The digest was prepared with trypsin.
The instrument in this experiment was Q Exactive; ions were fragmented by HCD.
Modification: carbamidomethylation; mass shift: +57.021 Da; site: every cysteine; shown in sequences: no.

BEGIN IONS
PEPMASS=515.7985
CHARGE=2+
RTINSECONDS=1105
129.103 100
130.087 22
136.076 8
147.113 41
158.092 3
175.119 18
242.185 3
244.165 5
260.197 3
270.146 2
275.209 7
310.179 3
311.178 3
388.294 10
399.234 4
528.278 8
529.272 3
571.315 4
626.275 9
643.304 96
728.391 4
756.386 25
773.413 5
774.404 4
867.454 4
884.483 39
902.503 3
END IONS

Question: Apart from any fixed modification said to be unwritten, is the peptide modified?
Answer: Modifications to report: none.

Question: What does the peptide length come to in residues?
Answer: The peptide has 8 residues.

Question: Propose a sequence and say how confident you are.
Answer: RLEEDLKK
Match confidence: very high
Not ruled out: -

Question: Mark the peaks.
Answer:
129.103 y1-H2O+
130.087 y1-NH3+
147.113 y1+
242.185 int LK
275.209 y2+
388.294 y3+
399.234 b3+
528.278 b4+
626.275 b5-NH3+
643.304 b5+
728.391 a6+
756.386 b6+
867.454 b7-NH3+
884.483 b7+

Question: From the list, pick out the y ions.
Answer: y1, y2 and y3.

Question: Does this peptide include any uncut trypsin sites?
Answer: Cleavage was missed after R1 and K7, for a total of 2.